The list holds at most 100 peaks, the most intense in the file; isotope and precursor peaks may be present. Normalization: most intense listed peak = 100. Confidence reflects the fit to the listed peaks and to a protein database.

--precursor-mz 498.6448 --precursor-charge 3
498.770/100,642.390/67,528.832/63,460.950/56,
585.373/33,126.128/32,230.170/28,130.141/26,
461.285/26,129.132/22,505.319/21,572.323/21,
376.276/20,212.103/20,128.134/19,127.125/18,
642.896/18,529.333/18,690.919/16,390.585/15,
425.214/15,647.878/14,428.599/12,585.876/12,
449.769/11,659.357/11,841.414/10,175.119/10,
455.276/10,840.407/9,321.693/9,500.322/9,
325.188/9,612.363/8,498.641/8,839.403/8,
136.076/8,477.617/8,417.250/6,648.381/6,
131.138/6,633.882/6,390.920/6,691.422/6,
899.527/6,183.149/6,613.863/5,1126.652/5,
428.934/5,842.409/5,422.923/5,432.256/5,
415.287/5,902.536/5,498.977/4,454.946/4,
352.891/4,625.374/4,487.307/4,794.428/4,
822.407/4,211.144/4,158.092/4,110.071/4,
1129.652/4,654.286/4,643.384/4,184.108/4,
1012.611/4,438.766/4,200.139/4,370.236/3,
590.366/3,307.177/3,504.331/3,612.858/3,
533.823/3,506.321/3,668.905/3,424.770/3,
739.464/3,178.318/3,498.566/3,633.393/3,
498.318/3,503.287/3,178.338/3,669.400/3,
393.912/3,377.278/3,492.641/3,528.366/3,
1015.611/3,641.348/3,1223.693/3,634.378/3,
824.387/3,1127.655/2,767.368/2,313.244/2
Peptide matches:
#1 LPNLGK[TMT6plex]HEK[TMT6plex], very strong
Chemical formula: C62[13C]8H118N16[15N]2O17 | Calculated monoisotopic mass: 1492.9131 Da | Backbone bonds with an ion: 8 of 8 | Precursor neutral mass: 1492.913 Da | Residues whose order the peaks leave open: none
Matched peaks:
376.28 → y1
505.32 → y2
321.69 → y3²⁺
500.32 → y4²⁺
528.83 → y5²⁺
585.37 → y6²⁺
390.59 → y6³⁺
428.60 → y7³⁺
690.92 → y8²⁺
460.95 → y8³⁺
211.14 → b2
325.19 → b3
487.31 → y2-H2O
633.39 → y7-H2O²⁺
633.88 → y7-NH3²⁺
307.18 → b3-H2O
183.15 → a2
492.64 → p-H2O³⁺
739.46 → int PNLGK[TMT6plex]
110.07 → imm H
230.17 → cleaved tag
126.13 → reporter
127.13 → reporter
128.13 → reporter
129.13 → reporter
130.14 → reporter
131.14 → reporter
377.28 → y1+i
390.92 → y6³⁺+i
428.93 → y7³⁺+i
461.29 → y8³⁺+i
506.32 → y2+i
529.33 → y5²⁺+i
585.88 → y6²⁺+i
634.38 → y7-NH3²⁺+i
691.42 → y8²⁺+i

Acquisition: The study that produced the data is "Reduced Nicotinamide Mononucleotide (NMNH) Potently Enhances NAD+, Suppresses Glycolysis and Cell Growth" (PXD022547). The sample is from Homo sapiens. Proteins extracted in 8 M urea, reduced, alkylated, trypsin digested 14 h, TMT sixplex labelled, pooled, desalted, HPLC fractionated; nano-LC-MS/MS on Orbitrap Fusion Lumos in data-dependent acquisition. Recorded for this sample: material: cultured cells. Proteins were subjected to digestion with trypsin. How were the spectra acquired? On Orbitrap Fusion Lumos, using HCD.